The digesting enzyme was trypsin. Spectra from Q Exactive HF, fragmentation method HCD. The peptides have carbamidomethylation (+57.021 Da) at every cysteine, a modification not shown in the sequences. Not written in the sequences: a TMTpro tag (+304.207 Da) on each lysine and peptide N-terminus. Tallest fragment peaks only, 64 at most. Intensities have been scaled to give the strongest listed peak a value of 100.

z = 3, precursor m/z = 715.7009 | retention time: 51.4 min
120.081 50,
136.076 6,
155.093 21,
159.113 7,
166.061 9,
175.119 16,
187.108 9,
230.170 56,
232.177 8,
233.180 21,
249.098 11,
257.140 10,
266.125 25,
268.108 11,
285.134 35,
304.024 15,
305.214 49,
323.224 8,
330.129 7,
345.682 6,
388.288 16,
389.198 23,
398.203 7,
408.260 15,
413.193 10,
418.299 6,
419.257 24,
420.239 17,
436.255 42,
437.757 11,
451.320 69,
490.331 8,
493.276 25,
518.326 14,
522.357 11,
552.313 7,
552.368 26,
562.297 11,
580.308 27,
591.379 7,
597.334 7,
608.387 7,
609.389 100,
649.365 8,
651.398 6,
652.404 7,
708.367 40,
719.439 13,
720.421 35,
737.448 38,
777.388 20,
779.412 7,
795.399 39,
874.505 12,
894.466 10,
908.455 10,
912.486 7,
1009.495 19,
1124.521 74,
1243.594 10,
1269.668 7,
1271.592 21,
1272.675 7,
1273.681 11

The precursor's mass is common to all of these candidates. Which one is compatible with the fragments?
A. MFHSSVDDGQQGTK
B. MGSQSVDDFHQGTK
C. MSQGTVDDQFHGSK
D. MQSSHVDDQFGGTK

Which one? B, MGSQSVDDFHQGTK. The counts of b and y ions that match are 5 for A, 15 for B, 3 for C and 4 for D.

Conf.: 99%
Fragment matches: 451.320 y1, 552.368 y2, 609.389 y3, 737.448 y4, 874.505 y5, 437.757 y5 2+, 436.255 b1, 493.276 b2, 580.308 b3, 708.367 b4, 795.399 b5, 894.466 b6, 1009.495 b7, 1124.521 b8, 1271.592 b9, 591.379 y3-H2O, 719.439 y4-H2O, 720.421 y4-NH3, 562.297 b3-H2O, 777.388 b5-H2O, 408.260 a1, 552.313 a3, 1243.594 a9, 159.113 int. SV-CO, 187.108 int. SV, 257.140 int. FH-CO, 266.125 int. HQ, 285.134 int. FH, 330.129 int. VDD, 413.193 int. FHQ, 120.081 imm F, 305.214 tag ion